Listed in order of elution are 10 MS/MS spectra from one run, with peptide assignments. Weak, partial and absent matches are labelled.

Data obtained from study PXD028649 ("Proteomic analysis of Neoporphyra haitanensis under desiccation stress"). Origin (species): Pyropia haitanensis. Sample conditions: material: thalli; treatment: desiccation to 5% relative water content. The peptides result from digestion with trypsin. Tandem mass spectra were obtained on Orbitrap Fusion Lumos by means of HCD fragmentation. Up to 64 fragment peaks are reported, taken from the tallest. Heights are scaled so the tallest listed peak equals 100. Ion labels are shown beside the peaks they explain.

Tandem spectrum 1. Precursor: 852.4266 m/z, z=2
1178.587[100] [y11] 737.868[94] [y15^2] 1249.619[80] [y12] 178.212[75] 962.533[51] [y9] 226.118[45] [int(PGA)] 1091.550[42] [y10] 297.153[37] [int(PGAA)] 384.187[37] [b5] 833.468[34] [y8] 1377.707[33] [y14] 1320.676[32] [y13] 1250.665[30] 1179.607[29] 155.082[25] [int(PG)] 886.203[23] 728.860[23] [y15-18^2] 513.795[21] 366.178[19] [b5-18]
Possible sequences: {"AASPGAASEEATTAQTLK": "90%"}
Modified residues: none | Precursor error: +0.8 ppm | Specificity: one end was not made by the enzyme

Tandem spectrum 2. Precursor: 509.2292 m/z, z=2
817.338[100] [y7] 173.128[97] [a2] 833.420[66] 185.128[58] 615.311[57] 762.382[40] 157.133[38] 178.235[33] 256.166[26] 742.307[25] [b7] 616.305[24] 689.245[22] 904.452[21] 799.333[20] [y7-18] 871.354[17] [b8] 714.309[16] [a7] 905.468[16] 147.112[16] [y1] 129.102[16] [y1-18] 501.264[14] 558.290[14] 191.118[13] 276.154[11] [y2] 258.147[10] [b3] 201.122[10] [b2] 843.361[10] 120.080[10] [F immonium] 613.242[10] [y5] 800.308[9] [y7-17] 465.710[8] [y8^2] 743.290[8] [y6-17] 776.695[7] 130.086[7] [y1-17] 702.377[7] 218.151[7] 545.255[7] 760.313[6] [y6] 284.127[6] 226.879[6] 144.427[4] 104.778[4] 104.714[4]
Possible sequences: {"SIGFDAEEK + a sodium ion in place of a proton (+21.982 Da) (site open)": "90%"}

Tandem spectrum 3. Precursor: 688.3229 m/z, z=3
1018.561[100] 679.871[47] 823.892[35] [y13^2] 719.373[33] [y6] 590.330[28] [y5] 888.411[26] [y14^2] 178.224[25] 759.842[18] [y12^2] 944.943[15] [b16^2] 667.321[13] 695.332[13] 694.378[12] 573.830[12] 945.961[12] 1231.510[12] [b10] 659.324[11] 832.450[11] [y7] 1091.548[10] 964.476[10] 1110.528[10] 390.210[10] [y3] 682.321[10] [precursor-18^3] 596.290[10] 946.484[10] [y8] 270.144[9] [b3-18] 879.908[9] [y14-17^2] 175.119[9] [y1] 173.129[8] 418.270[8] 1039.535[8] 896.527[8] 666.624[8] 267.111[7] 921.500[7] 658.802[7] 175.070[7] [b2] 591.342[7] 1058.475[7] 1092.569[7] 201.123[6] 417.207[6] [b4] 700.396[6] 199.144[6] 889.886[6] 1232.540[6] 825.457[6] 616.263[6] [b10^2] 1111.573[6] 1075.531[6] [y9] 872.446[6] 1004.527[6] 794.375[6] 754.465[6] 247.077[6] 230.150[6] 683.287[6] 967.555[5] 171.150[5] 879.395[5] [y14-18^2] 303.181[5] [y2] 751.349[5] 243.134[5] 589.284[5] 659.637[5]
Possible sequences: {"SSLEKEEYENIESISQR, carrying a sodium ion in place of a proton (+21.982 Da) at an undetermined site": "90%"}

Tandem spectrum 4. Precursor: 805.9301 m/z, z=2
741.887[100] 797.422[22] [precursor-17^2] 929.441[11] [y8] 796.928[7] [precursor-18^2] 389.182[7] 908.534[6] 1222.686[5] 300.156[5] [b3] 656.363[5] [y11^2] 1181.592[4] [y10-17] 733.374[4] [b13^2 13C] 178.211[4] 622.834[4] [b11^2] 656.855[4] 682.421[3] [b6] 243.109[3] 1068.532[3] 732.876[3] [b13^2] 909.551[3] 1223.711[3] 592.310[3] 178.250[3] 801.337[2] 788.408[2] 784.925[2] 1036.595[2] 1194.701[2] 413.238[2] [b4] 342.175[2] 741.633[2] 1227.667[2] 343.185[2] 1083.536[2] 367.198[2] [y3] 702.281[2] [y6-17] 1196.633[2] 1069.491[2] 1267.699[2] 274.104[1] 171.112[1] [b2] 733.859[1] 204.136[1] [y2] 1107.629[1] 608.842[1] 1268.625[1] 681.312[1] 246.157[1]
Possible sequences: {"LGEILRPLNSEYGK, carrying a sodium ion in place of a proton (+21.982 Da) at an undetermined site": "90%"}

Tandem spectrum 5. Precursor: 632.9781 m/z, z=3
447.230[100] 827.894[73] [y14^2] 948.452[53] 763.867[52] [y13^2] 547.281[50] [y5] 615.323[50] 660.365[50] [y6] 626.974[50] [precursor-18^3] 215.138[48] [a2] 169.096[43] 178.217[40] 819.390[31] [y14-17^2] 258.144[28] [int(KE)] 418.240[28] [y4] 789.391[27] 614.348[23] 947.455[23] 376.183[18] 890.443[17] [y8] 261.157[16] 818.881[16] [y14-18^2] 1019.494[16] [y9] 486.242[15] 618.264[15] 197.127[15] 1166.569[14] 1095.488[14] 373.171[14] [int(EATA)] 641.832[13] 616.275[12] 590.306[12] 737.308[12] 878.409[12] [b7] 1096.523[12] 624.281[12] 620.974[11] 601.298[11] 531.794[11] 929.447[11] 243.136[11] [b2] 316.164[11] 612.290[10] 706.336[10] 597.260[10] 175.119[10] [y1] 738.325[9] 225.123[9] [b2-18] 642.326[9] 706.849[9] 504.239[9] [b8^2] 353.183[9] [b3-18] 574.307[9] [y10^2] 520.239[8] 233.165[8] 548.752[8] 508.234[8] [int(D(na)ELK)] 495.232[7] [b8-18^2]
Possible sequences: {"ELQDELKETEIEATAR with a sodium ion in place of a proton (+21.982 Da); the site is not settled": "90%"}

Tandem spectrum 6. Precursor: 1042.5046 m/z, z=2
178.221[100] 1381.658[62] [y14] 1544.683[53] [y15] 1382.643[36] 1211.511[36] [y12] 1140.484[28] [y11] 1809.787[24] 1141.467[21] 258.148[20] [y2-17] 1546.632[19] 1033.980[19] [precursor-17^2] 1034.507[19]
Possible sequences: {"AGIANLYGLAGSGNVQGEDQK with a sodium ion in place of a proton (+21.982 Da) (unlocalised)": "40%"}

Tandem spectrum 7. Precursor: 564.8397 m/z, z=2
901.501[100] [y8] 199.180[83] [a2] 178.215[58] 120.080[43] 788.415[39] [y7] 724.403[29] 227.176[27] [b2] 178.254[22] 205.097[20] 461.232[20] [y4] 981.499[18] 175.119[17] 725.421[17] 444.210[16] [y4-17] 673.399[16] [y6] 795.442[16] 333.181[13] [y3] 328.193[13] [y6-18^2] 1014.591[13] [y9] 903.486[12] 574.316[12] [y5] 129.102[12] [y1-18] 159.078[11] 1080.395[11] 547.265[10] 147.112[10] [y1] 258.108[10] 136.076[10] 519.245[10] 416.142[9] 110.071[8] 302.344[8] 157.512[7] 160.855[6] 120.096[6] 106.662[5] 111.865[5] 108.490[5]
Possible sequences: {"LILDVIQGEK selected as M+1": "99%"}
Modified residues: none

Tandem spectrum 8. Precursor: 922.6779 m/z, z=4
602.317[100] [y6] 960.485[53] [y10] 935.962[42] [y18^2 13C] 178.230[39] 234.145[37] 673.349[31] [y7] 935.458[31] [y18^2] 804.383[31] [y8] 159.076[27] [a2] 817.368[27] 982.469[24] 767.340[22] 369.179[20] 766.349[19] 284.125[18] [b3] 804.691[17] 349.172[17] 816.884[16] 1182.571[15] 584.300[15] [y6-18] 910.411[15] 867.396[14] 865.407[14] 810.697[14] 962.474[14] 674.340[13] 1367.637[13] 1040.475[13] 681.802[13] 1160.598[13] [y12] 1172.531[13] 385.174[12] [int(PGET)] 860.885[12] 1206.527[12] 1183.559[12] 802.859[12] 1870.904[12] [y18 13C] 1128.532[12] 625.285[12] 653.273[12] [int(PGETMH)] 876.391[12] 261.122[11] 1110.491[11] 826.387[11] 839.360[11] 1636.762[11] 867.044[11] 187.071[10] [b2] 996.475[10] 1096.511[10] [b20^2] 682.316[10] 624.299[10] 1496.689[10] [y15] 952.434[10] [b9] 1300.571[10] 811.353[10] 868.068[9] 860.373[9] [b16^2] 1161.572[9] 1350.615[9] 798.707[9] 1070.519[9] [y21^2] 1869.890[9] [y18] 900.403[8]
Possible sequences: {"DAPGETMHIVMNHDGNVPYLEGQSIGVMAP(ox)GVDAK with a sodium ion in place of a proton (+21.982 Da) (unlocalised)": "40%"}

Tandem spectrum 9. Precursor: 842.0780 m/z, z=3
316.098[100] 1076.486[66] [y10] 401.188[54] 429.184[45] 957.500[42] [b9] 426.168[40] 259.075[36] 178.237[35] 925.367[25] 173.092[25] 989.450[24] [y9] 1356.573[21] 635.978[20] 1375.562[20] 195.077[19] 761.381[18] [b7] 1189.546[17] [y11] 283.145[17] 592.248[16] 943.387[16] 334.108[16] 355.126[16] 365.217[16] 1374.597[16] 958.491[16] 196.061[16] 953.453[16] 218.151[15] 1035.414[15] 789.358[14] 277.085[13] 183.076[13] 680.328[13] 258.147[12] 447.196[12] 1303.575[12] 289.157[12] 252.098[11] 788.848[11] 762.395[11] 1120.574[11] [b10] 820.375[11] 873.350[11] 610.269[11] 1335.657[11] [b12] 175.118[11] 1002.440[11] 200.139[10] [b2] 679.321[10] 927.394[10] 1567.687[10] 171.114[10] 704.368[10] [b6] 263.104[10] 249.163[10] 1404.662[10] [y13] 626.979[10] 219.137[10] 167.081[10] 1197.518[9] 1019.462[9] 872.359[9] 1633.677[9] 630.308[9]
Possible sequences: {"KAFLEDGPVYTNISGGPHMIENL with a sodium ion in place of a proton (+21.982 Da) (unlocalised)": "40%"}

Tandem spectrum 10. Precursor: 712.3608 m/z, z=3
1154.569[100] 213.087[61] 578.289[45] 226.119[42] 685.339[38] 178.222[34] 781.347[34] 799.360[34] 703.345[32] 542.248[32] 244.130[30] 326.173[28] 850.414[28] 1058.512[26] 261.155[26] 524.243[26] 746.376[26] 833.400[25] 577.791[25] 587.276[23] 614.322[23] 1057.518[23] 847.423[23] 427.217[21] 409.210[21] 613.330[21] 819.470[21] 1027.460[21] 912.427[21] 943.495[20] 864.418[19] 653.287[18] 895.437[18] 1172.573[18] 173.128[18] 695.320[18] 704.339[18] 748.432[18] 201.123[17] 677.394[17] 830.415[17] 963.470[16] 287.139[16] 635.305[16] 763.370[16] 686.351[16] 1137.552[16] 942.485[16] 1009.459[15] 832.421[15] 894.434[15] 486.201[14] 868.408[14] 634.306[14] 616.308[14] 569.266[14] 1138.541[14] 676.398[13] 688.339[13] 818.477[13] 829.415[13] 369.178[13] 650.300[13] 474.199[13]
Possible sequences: not identified